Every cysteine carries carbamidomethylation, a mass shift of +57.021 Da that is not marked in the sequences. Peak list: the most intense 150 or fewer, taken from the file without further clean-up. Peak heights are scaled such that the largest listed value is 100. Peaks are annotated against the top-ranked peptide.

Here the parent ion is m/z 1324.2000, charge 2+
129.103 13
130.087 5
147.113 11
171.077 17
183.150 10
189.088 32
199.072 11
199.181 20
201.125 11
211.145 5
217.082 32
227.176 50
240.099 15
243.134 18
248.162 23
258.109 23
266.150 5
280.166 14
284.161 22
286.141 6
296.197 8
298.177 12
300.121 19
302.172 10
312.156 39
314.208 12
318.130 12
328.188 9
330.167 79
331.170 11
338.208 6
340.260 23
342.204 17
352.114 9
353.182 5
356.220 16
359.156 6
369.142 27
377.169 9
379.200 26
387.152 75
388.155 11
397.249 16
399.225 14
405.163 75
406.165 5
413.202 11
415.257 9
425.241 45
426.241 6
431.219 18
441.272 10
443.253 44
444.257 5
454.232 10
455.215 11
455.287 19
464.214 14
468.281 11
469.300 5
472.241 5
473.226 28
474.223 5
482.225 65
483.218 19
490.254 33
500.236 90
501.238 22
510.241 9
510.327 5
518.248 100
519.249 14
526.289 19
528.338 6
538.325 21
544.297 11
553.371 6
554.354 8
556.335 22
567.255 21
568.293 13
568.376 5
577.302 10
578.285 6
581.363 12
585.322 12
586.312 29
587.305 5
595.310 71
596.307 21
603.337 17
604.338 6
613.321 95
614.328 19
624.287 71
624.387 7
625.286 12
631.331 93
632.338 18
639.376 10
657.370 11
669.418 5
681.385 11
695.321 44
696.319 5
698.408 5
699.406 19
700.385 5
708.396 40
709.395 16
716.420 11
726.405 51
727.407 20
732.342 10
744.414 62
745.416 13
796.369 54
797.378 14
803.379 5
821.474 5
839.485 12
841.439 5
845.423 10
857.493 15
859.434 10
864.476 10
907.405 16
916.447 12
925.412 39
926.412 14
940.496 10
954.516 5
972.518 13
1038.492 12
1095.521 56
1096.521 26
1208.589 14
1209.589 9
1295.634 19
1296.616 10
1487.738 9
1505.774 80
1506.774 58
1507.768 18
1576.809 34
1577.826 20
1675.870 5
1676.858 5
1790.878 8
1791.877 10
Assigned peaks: 518.25 = b5; 613.32 = b6-18; 631.33 = b6; 500.24 = b5-18; 1505.77 = y15; 330.17 = internal SEI; 387.15 = b4-18; 405.16 = b4; 624.29 = y6; 744.41 = b7; 1506.77 = y15 M+1; 1095.52 = y11; 796.37 = y8; 726.41 = b7-18; 227.18 = internal IL; 443.25 = internal SEIL; 695.32 = y7; 312.16 = internal SEI-18; 925.41 = y9; 1576.81 = y16; 490.25 = a5; 189.09 = b2; 217.08 = internal SE; 379.20 = y3; 1096.52 = y11 M+1; 340.26 = internal ILL; 248.16 = y2; 258.11 = b3-18; 501.24 = b5-18 M+1; 567.26 = y5; 199.18 = internal IL-28; 727.41 = b7-18 M+1; 614.33 = b6-18 M+1; 1295.63 = y13; 300.12 = internal TSE-18; 455.29 = internal LLLD; 243.13 = internal EI; 1507.77 = y15 M+2; 632.34 = b6 M+1; 603.34 = a6; 342.20 = internal LLD; 171.08 = b2-18; 907.41 = y9-18; 356.22 = internal EIL; 857.49 = b8; 280.17 = internal PLS-18; 926.41 = y9 M+1; 797.38 = y8 M+1; 1208.59 = y12; 399.23 = internal LDVA; 519.25 = b5 M+1; 972.52 = b9; 129.10 = y1-18; 745.42 = b7 M+1; 1038.49 = y10; 318.13 = internal TSE; 298.18 = internal PLS; 581.36 = internal PLSLGI; 625.29 = y6 M+1; 314.21 = internal LSL; 839.49 = b8-18; 388.16 = b4-18 M+1; 199.07 = internal SE-18; 716.42 = a7; 147.11 = y1; 331.17 = internal SEI M+1; 201.13 = internal LS; 468.28 = internal PLSLG; 183.15 = internal PL-28; 441.27 = internal LLDV; 1791.88 = y18 M+1; 510.24 = y4; 1487.74 = y15-18; 328.19 = internal LDV; 1209.59 = y12 M+1; 377.17 = a4; 296.20 = internal LSL-18; 1790.88 = y18; 286.14 = internal DVA; 359.16 = internal ETAG; 338.21 = internal EIL-18; 604.34 = a6 M+1; 1675.87 = y17; 406.17 = b4 M+1; 954.52 = b9-18; 469.30 = internal EILL; 130.09 = y1-17; 211.15 = internal PL; 696.32 = y7 M+1; 444.26 = internal SEIL M+1
Candidate peptides:
* STSEILLLDVAPLSLGIETAGGMMTK	firm
PTMs: none
Molecular formula: C115H199N27O39S2
Mass error: -0.2 ppm
Explained intensity: 72%
Bond coverage: 22 of 25
Source protein: Heat shock 70 kDa protein (hsps-1, Q01233)
Observed mass: 2646.385 Da

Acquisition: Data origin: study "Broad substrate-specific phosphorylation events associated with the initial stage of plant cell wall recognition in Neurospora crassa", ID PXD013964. Source organism: Neurospora crassa. Sample conditions: strain: FGSC 2489; genotype: wild type; medium: Vogel's salts, pre-grown on 2% sucrose; treatment: D-xylose; dose: 2 mM; time: 2 minute. For digestion, trypsin was used. What were the spectra measured on? Q Exactive.